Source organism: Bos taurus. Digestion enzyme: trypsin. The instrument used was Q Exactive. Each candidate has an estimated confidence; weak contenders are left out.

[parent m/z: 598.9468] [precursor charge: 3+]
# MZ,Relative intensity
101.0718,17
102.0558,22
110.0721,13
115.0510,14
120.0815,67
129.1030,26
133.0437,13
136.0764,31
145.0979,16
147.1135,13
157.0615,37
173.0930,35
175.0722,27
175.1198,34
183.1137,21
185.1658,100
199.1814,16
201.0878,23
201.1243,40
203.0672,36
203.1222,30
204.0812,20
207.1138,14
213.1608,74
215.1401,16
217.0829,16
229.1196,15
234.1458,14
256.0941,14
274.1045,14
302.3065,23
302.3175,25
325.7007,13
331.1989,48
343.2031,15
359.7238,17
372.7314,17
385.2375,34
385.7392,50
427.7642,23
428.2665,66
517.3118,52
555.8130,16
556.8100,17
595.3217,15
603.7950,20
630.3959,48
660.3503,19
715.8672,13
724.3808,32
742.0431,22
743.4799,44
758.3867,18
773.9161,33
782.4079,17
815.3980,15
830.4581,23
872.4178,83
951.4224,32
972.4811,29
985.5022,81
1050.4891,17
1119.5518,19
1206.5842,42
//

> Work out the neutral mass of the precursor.
First m/z − 1.00728, then × 3: 1793.819 Da.

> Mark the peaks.
| m/z | ion |
|---|---|
| 175.1198 | y1 |
| 595.3217 | y4 |
| 758.3867 | y5 |
| 972.4811 | y7 |
| 1119.5518 | y8 |
| 1206.5842 | y9 |
| 603.7950 | y9²⁺ |
| 203.0672 | b2 |
| 175.0722 | a2 |
| 102.0558 | imm(E) |
| 120.0815 | imm(F) |
| 136.0764 | imm(Y) |

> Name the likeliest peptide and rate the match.
- SDGSEISFVDYYKER	almost certain

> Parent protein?
PIWIL3 (PIWIL3, E1B838), residues 361 to 375.